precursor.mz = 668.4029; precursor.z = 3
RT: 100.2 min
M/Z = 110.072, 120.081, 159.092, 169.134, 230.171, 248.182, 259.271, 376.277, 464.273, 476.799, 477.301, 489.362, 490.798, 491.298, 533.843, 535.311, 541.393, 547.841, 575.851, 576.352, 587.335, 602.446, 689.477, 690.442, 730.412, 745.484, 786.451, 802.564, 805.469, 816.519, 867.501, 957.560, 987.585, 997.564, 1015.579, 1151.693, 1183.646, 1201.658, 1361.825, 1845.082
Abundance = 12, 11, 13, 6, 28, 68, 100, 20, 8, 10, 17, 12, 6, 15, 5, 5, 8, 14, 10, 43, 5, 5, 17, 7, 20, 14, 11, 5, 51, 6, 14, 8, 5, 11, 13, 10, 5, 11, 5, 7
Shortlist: {"(tmt)-TRQDLATWLSLLK(tmt)": "90%"}
Modifications: a TMT 6/10/11-plex tag on the N-terminus and a TMT 6/10/11-plex tag on K13 | Formula: C86[13C]8H157N21[15N]2O24 | Theoretical neutral mass: 2002.1981 Da | Backbone bonds with an ion: 7 of 12 | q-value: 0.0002 | Protein's organism: Bacillus subtilis | Precursor neutral mass: 2002.187 Da
Assignments:
159.092  immonium W
230.171  whole tag
376.277  y1
489.362  y2
602.446  y3
689.477  y4
730.412  b4
802.564  y5
805.469  b12-H2O++
987.585  a7
997.564  b7-H2O
1015.579  b7
1183.646  b8-H2O
1201.658  b8
Likely co-fragmented peptide: (tmt)-VVIFGAGTAGIGIAEQLR (3+, m/z 667.73): b3 541.393, b5 745.484, y7 786.451, b6 816.519

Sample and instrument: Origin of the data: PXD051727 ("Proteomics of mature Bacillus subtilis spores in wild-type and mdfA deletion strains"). The sample was sourced from Bacillus subtilis PY79. Sample details: strain: PY79; material: mature spores; extract: high pH reversed-phase peptide fraction; fraction: 8. The peptides result from digestion with trypsin. Spectra from Orbitrap Fusion.